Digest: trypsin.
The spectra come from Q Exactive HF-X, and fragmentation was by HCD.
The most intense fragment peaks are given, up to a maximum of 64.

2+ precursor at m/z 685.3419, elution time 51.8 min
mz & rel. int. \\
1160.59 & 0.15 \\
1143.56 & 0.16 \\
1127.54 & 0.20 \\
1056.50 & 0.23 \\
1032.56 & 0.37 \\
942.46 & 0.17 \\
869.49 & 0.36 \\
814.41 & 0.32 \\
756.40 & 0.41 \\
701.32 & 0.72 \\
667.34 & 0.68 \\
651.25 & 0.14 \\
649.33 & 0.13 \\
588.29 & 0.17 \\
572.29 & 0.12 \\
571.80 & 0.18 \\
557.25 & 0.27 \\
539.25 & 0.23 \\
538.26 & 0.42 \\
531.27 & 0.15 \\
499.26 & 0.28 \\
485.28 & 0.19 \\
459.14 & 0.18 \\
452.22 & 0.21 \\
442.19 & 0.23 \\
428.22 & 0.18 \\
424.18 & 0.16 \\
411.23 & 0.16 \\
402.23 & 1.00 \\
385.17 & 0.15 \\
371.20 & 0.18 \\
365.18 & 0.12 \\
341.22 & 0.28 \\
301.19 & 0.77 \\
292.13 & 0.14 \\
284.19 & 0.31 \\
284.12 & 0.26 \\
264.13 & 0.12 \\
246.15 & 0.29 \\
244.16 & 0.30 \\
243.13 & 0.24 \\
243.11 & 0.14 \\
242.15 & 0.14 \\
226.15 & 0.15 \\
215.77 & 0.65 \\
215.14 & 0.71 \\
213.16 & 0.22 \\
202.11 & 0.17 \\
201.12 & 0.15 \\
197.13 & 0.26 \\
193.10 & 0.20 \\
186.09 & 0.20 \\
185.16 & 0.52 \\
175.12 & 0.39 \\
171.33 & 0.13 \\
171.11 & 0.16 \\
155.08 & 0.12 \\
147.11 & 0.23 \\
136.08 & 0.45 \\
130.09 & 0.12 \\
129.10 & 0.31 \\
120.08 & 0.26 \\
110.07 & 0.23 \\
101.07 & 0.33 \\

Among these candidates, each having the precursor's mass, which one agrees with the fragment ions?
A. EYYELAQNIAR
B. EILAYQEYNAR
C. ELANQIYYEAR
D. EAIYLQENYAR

It is C, ELANQIYYEAR.

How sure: 99%
Assignments: 101.07 -> imm Q, 136.08 -> imm Y, 175.12 -> y1, 215.14 -> a2, 243.13 -> b2, 246.15 -> y2, 428.22 -> b4, 538.26 -> y4, 539.25 -> b5-NH3, 701.32 -> y5, 814.41 -> y6, 942.46 -> y7, 1056.50 -> y8, 1127.54 -> y9